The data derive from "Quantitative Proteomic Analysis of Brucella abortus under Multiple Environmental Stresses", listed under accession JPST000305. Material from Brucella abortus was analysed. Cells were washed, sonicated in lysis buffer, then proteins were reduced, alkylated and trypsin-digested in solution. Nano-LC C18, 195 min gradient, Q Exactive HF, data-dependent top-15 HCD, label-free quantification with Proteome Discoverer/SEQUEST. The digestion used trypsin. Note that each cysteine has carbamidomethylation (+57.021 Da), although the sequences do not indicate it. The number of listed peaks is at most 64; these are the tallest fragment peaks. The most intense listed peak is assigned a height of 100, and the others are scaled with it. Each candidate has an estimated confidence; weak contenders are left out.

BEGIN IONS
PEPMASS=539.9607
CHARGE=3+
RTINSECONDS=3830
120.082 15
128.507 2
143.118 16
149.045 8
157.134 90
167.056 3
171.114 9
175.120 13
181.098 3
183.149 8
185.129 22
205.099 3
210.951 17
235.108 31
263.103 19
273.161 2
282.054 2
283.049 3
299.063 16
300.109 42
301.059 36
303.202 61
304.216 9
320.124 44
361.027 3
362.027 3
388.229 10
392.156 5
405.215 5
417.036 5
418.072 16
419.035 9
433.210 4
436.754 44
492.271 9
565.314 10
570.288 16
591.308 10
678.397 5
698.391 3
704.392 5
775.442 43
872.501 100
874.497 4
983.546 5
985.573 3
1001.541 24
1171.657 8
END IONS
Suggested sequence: AIDFGIEPPLFDKR (near certain, 99%)
Calculated monoisotopic mass: 1616.8562 Da | Intensity explained: 64% | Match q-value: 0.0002 | Protein match: Lon protease (lon, P0C113) | Organism: Brucella abortus | Observed mass: 1616.860 Da | Order not fixed by the main ion series: A1-I2, D3-F4, G5-I6, F11-K13
Ion assignments:
* 120.08 = immonium F
* 143.12 = int(GI-CO)
* 157.13 = a(2)
* 171.11 = int(GI)
* 175.12 = y(1)
* 185.13 = b(2)
* 205.10 = int(FG)
* 235.11 = int(DF-CO)
* 263.10 = int(DF)
* 320.12 = int(DFG)
* 388.23 = y(6)++
* 433.21 = int(IDFG)
* 436.75 = y(7)++
* 492.27 = y(8)-H2O++
* 565.31 = y(4)
* 678.40 = y(5)
* 698.39 = int(PPLFDK)
* 775.44 = y(6)
* 872.50 = y(7)
* 983.55 = y(8)-H2O
* 1001.54 = y(8)
* 1171.66 = y(10)